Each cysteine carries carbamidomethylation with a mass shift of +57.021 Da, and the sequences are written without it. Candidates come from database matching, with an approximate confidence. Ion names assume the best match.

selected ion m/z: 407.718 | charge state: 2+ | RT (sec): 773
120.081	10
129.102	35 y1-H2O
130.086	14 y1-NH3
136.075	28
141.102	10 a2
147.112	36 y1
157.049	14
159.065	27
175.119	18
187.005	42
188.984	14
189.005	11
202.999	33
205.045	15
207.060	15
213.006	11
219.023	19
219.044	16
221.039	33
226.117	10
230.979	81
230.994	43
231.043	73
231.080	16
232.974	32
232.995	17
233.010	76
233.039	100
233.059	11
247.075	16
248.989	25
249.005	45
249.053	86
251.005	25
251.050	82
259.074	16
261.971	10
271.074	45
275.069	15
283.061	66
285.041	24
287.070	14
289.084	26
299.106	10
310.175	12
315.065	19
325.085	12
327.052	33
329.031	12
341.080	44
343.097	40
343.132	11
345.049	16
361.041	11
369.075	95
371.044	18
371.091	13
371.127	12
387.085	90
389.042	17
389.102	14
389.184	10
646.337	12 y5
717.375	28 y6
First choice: PAEEQLK (prob. 0.45)
Precursor neutral mass: 813.421 Da

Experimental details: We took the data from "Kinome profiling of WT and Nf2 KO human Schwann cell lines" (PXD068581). The specimen is from Homo sapiens. Sample conditions: strain: hTERT ipn02.3 2lambda Schwann cell line; material: cultured Schwann cells; genotype: NF2 knockout; clone: NF2 knockout clone 3; medium: DMEM with 10% fetal bovine serum; extract: multiplexed kinase inhibitor bead (MIB) enrichment. Proteolysis: trypsin. Fragment spectra were generated by HCD and measured on Q Exactive HF.